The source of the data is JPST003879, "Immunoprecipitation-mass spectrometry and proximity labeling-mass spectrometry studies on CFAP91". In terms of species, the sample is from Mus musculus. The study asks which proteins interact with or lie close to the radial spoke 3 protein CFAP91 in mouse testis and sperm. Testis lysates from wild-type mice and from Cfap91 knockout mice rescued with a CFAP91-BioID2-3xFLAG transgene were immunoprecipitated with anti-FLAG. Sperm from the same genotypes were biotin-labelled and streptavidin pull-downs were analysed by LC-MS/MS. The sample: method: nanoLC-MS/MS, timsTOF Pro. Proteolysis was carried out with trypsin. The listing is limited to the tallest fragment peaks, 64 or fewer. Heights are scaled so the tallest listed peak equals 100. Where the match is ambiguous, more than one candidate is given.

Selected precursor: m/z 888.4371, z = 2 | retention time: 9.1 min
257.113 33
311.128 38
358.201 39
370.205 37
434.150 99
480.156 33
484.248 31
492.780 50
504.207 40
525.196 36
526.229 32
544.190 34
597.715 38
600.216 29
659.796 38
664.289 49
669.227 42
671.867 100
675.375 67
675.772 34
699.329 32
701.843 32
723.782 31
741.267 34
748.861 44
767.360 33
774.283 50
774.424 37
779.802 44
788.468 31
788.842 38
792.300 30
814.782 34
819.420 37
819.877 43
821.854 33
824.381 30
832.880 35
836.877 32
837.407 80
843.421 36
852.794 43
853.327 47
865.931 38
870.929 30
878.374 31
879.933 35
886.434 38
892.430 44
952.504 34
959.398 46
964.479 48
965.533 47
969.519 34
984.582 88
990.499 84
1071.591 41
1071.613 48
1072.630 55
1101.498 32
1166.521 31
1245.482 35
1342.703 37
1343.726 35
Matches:
1) [Carbamidomethyl]-SSSDPSSSPVLQTSLAR	30%
Fragment assignments: 671.87 is y(13)++, 434.15 is b(4)+, 984.58 is y(9)+, 675.38 is y(6)+, 774.28 is b(8)-H2O+, 1071.61 is y(10)+, 879.93 is prec-NH3++, 1101.50 is b(11)+, 788.47 is y(7)+, 792.30 is b(8)+, 600.22 is b(6)-H2O+